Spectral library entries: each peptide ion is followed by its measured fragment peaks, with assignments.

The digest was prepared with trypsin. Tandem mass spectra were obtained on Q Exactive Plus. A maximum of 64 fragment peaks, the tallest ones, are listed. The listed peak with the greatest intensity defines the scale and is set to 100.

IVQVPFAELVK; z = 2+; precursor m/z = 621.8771
86.097 : 38 (imm L/I)
101.072 : 18 (imm Q)
120.081 : 2 (imm F)
129.103 : 2 (y1-H2O+)
130.086 : 1 (y1-NH3+)
143.118 : 1
147.113 : 3 (y1+)
182.129 : 3
183.113 : 4
183.149 : 1
185.165 : 32 (a2+)
200.140 : 13 (internal-VQ-CO)
210.124 : 2
211.108 : 2
213.160 : 18 (b2+)
217.134 : 1 (internal-PF-CO)
228.135 : 15 (internal-VQ)
245.130 : 2 (internal-PF)
246.182 : 1 (y2+)
256.129 : 1
268.166 : 4
306.216 : 1
314.171 : 1 (internal-AEL)
316.167 : 3 (internal-PFA)
326.173 : 1
327.203 : 3 (internal-VQV)
338.209 : 2
341.219 : 40 (b3+)
354.165 : 4
355.203 : 1
359.266 : 4 (y3+)
401.288 : 1
412.294 : 2 (a4+)
440.288 : 3 (b4+)
445.209 : 10 (internal-PFAE)
488.309 : 4 (y4+)
492.285 : 1
530.299 : 3
544.282 : 2
551.331 : 2
558.292 : 12 (internal-PFAEL)
559.347 : 3 (y5+)
611.425 : 4
629.366 : 3
655.311 : 1
657.362 : 12 (internal-PFAELV)
672.335 : 1
706.414 : 3 (y6+)
756.431 : 2
785.429 : 2
803.467 : 100 (y7+)
884.497 : 1 (b8+)
902.535 : 20 (y8+)
1012.583 : 6 (y9-H2O+)
1013.570 : 11 (y9-NH3+)
1030.594 : 18 (y9+)
Assignment confidence: 99%

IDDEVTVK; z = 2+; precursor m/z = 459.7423
69.071 : 5
70.066 : 7
72.082 : 14 (imm V)
74.061 : 2 (imm T)
84.045 : 3 (imm E-H2O)
84.081 : 7 (imm K-NH3)
85.011 : 3
86.097 : 100 (imm L/I)
87.056 : 2
88.040 : 2 (imm D)
92.017 : 7
101.071 : 2
102.055 : 6 (imm E)
110.072 : 12
120.081 : 6
122.081 : 2
129.102 : 12 (y1-H2O+)
130.086 : 2 (y1-NH3+)
133.061 : 4
136.076 : 18
147.113 : 9 (y1+)
157.133 : 3
160.043 : 5
175.119 : 8
176.020 : 9
183.112 : 5
185.165 : 2
187.108 : 17
200.139 : 6
201.123 : 11 (a2+)
204.134 : 2
210.025 : 3
215.102 : 4
229.118 : 9 (b2+)
232.007 : 6
242.150 : 2
246.181 : 3 (y2+)
248.041 : 23
249.989 : 2
250.017 : 17
267.997 : 2
274.122 : 2
289.161 : 3
301.129 : 3
330.111 : 2
344.145 : 2 (b3+)
345.159 : 3
347.229 : 5 (y3+)
360.104 : 2 (internal-DDE)
402.245 : 10
427.181 : 2
439.844 : 2
446.295 : 3 (y4+)
477.823 : 8
495.833 : 23
539.304 : 25
542.209 : 3
575.341 : 3 (y5+)
656.306 : 2
690.361 : 18 (y6+)
702.367 : 25
718.334 : 3
805.394 : 28 (y7+)
917.463 : 8
Assignment confidence: 99%

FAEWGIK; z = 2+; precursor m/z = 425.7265
59.908 : 2
59.912 : 6
70.066 : 24
72.081 : 18
84.045 : 2 (imm E-H2O)
84.081 : 4 (imm K-NH3)
86.097 : 28 (imm L/I)
102.055 : 3 (imm E)
104.053 : 3
110.072 : 2
120.081 : 100 (imm F)
129.102 : 5 (y1-H2O+)
130.086 : 3 (y1-NH3+)
133.043 : 2
133.052 : 3
134.060 : 12
136.076 : 3
140.107 : 2
141.102 : 7
143.118 : 2
147.113 : 9 (y1+)
155.081 : 2
158.092 : 2
169.097 : 9
175.119 : 5
183.149 : 3
185.165 : 5
187.144 : 2
191.118 : 27 (a2+)
197.129 : 2
213.160 : 5
214.118 : 3
219.112 : 10 (b2+)
232.140 : 2
233.096 : 2
233.165 : 2
259.957 : 2
260.197 : 3 (y2+)
261.090 : 2
277.967 : 5
312.179 : 2
317.218 : 8 (y3+)
333.187 : 7
359.025 : 3
361.193 : 2
373.151 : 3 (internal-EWG)
377.036 : 13
444.190 : 5 (internal-AEWG)
446.271 : 28
452.226 : 4
486.266 : 2 (y4-NH3+)
492.291 : 2
501.279 : 2
503.296 : 15 (y4+)
514.296 : 2
545.340 : 3
567.252 : 4
591.362 : 4
614.329 : 6 (y5-H2O+)
632.339 : 24 (y5+)
680.336 : 9
703.376 : 29 (y6+)
751.373 : 6
849.424 : 9
Assignment confidence: 99%

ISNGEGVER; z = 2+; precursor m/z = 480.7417
69.071 : 4
70.066 : 8
72.082 : 10 (imm V)
74.061 : 1
84.045 : 1 (imm E-H2O)
84.081 : 2
86.097 : 100 (imm L/I)
87.056 : 8 (imm N)
88.040 : 1
97.250 : 1
101.071 : 2
102.055 : 4 (imm E)
110.072 : 2
112.087 : 2 (imm R-NH3)
117.103 : 3
129.102 : 5
136.076 : 2
141.102 : 4
147.113 : 2
155.082 : 4
155.118 : 1
157.061 : 1
159.113 : 2
169.097 : 2
172.072 : 2 (internal-NG)
173.128 : 18 (a2+)
175.119 : 8 (y1+)
178.053 : 2
201.123 : 13 (b2+)
202.082 : 3 (internal-SN)
211.108 : 2
226.119 : 2
228.135 : 3
259.103 : 1 (internal-SNG)
301.115 : 1 (internal-NGE)
304.162 : 4 (y2+)
310.177 : 2
321.210 : 2
363.660 : 1
366.193 : 2
397.198 : 1
403.229 : 1 (y3+)
415.193 : 2 (y8-H2O++)
417.256 : 1
460.251 : 18 (y4+)
575.317 : 2
589.298 : 8 (y5+)
646.315 : 21 (y6+)
656.302 : 1
725.332 : 2
730.371 : 2
731.375 : 9
743.332 : 6 (y7-NH3+)
760.358 : 43 (y7+)
793.393 : 7
812.354 : 1
829.372 : 3 (y8-H2O+)
830.365 : 11 (y8-NH3+)
847.389 : 56 (y8+)
857.375 : 1
858.370 : 3
890.447 : 16
942.457 : 5
1237.562 : 2
Assignment confidence: 99%

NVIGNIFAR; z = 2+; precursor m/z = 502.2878
70.066 : 3
72.082 : 16 (imm V)
73.066 : 1
84.045 : 1
84.081 : 1
86.061 : 1
86.097 : 20 (imm L/I)
87.045 : 9
87.056 : 2 (a1+)
88.040 : 8
89.060 : 100
97.257 : 1
101.060 : 3
102.055 : 2
107.070 : 1
115.076 : 1
117.091 : 1
120.081 : 5 (imm F)
127.087 : 4
129.102 : 2
131.070 : 4
133.086 : 87
136.076 : 3
141.103 : 5
147.113 : 1
159.092 : 2
167.055 : 3
169.097 : 9
169.133 : 2
173.129 : 3
175.097 : 3
175.119 : 5 (y1+)
177.112 : 25
185.165 : 2
186.124 : 63 (a2+)
201.124 : 1
214.119 : 26 (b2+)
217.137 : 1
221.139 : 3
226.119 : 2
234.145 : 1
246.156 : 3 (y2+)
261.160 : 1 (internal-IF)
285.153 : 3 (internal-IGN)
299.061 : 7
327.203 : 3 (b3+)
344.976 : 2
376.199 : 2 (y3-NH3+)
393.223 : 3 (y3+)
415.037 : 3
428.251 : 3
460.238 : 3
506.306 : 2 (y4+)
560.277 : 1
620.351 : 5 (y5+)
658.259 : 1
660.352 : 1 (y6-NH3+)
677.372 : 46 (y6+)
773.423 : 1 (y7-NH3+)
790.456 : 76 (y7+)
899.511 : 9
Assignment confidence: 99%